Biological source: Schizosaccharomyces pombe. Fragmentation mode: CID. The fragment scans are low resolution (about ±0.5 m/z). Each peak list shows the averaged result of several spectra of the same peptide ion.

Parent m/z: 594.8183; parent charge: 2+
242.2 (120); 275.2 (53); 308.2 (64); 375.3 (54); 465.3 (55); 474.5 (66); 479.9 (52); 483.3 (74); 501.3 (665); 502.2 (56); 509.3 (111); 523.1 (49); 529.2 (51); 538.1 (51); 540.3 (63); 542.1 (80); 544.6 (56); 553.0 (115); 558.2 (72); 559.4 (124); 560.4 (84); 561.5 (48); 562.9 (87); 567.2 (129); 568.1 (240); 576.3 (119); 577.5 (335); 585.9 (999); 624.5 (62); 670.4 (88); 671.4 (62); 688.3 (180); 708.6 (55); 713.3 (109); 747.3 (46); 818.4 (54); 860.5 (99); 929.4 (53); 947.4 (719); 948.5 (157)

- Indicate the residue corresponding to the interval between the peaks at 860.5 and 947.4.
  The gap comes to 86.9. The residue that fits is serine (S), residue mass 87.0.

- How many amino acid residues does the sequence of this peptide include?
  11 residues in total.

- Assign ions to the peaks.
  275.2: y3+ +AGK, 501.3: y5+ +PE, 713.3: y7+ +IV, 860.5: y8+ +M[Oxidation], 947.4: y9+ +S, 474.5: y9++, 242.2: b2+ +LQ, 688.3: b6+, 483.3: y5-H2O+, 929.4: y9-H2O+, 670.4: b6-H2O+, 585.9: precursor-H2O++, 502.2: y5+ isotope, 948.5: y9+ isotope

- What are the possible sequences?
  LQSM[Oxidation]IVPEAGK (prob. 0.99)

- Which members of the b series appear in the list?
  b2 and b6.